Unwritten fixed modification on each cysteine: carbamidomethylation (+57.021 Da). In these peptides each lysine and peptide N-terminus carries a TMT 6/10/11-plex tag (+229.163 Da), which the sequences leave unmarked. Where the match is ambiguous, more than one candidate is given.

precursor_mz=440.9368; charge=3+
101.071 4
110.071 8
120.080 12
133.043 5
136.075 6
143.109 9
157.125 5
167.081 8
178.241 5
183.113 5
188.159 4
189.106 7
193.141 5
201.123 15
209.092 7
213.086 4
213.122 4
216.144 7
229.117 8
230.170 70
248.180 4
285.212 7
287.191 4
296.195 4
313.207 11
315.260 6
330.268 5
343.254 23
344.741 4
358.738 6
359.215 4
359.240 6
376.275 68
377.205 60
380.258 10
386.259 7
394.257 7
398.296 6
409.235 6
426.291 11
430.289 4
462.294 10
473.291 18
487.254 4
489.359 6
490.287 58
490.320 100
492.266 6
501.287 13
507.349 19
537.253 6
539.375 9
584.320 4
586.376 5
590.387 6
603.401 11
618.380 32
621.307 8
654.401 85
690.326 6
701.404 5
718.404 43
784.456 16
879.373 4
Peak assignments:
376.28,y1
490.32,y2
603.40,y3
377.21,b1
490.29,b2
718.40,b4
473.29,y2-NH3
586.38,y3-NH3
701.40,y4-NH3
426.29,b2-CH4SO
539.38,b3-CH4SO
654.40,b4-CH4SO
462.29,a2
201.12,int(LD-CO)
229.12,int(LD)
230.17,tag ion
Top candidate: M[Oxidation]LLDLNK
Estimated probability: 98%
Mods: oxidation on M1
Chemical formula: C53[13C]8H107N11[15N]2O16S
Calculated monoisotopic mass: 1319.7889 Da
Precursor mass error: -0.2 ppm
Explained intensity: 62%
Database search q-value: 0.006
Residues whose order the peaks leave open: L3-D4

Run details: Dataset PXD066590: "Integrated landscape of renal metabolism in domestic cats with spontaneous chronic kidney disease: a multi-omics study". The sample analysed here came from Felis catus. Conditions of this sample: material: kidney cortex. Proteolytic enzyme: trypsin. Mass spectrometer used: Orbitrap Fusion Lumos.